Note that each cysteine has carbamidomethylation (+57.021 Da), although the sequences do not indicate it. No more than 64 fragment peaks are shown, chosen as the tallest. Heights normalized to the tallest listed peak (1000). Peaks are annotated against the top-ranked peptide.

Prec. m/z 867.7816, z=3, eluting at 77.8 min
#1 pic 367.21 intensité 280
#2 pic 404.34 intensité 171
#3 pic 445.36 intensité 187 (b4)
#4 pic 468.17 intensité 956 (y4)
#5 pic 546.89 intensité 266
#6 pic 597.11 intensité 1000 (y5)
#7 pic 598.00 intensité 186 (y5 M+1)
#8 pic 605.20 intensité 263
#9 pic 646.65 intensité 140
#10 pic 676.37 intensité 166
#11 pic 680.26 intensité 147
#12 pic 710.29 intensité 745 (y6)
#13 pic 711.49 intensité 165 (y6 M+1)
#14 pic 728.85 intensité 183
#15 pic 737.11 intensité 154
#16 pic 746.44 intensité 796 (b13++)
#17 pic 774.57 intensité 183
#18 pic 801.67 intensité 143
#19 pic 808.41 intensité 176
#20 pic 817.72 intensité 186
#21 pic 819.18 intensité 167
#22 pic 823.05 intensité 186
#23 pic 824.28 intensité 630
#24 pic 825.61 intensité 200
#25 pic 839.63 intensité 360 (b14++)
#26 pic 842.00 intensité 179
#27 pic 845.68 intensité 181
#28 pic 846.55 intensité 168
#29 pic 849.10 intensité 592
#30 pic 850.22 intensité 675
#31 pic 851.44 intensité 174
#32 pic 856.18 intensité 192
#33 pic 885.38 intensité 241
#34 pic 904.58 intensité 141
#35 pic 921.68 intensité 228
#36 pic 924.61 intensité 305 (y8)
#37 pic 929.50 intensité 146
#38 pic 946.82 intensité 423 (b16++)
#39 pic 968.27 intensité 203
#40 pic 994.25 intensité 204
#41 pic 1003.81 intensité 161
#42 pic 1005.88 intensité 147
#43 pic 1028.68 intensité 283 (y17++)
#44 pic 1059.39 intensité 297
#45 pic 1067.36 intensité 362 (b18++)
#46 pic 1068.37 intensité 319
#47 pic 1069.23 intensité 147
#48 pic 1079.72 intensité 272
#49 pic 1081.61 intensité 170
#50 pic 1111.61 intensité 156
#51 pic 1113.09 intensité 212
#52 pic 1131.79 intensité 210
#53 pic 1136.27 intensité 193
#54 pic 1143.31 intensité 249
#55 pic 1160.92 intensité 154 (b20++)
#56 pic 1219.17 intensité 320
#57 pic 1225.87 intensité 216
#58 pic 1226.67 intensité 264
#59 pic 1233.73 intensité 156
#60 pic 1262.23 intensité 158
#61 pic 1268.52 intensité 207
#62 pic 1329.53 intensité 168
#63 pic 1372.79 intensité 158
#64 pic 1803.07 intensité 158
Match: YPALTK(+6.02)PENQDIDWTLLEGETR(+6.02)
P(correct): 99%
Modified residues: a heavy SILAC label on K6 and a heavy SILAC label on R22; Error: +2.6 ppm; Share of listed intensity explained: 34%; Bonds covered: 8 of 21; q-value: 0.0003; Precursor neutral mass: 2600.323 Da; Order not shown by the fragments: Y1-L4, K6-D13, T15-L16, G19-E20, T21-R22

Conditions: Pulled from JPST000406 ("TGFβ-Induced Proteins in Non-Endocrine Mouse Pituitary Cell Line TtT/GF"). Organism(s): Mus musculus. Conditions of this sample: strain: TtT/GF; material: cultured cells; silac mix: vehicle (light) and SB431542 TGFβ receptor I inhibitor (heavy); fraction: fraction 3. The peptides come from proteins digested with trypsin. Source instrument: LTQ Orbitrap. Low-resolution MS/MS; allow 0.5 m/z on fragment masses.